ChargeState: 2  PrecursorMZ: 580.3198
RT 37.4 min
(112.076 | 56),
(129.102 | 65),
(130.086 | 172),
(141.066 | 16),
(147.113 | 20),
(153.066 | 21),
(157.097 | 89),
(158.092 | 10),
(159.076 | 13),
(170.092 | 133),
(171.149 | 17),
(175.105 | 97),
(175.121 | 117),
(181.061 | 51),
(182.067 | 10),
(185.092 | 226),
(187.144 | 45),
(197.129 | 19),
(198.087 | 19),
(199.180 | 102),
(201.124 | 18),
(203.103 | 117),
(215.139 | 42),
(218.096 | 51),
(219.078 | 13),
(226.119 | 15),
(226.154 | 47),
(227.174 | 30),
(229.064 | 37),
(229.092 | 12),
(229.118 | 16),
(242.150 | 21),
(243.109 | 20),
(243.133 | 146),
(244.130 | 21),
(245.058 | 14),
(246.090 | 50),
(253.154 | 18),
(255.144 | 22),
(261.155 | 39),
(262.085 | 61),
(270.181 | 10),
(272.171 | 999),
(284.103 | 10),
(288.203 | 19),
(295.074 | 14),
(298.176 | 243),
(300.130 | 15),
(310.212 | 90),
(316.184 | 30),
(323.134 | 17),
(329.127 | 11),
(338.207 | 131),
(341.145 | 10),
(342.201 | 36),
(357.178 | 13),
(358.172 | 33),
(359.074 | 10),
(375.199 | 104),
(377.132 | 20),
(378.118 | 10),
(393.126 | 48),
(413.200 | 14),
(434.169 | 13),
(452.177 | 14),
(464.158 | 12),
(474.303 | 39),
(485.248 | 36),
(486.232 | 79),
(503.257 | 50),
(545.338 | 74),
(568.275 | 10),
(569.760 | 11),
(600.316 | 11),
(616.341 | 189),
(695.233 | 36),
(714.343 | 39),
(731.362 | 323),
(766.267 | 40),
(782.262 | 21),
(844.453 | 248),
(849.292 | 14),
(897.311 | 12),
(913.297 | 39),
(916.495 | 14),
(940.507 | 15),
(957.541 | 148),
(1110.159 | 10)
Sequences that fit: {"TTLLDLQNNK": "99%"}
Modifications: none
Molecular formula: C49H86N14O18
Theoretical neutral mass: 1158.6245 Da
Backbone bonds with an ion: 8 of 9
Protein: Decorin (DCN, P07585)
Position in protein: 83-92
Protein's organism: Homo sapiens
Stretches of unproven order: none
Labelled peaks:
y1-H2O 129.102
y1-NH3 130.086
y1 147.113
a2 175.105
b2-H2O 185.092
TL-CO internal 187.144
TL-H2O internal 197.129
LL-CO internal 199.180
LD-CO internal 201.124
b2 203.103
TL internal 215.139
LL internal 227.174
NN internal 229.092
LD internal 229.118
LQ internal 242.150
QN internal 243.109
y2-NH3 244.130
y2 261.155
b3-H2O 298.176
b3 316.184
LLD internal 342.201
y6-H2O++ 357.178
y3-NH3 358.172
y3 375.199
y4-H2O 485.248
y4-NH3 486.232
y4 503.257
y5 616.341
y6-NH3 714.343
y6 731.362
y7 844.453
y8-NH3 940.507
y8 957.541

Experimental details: This sample is of Homo sapiens origin. Ion dissociation was performed by HCD.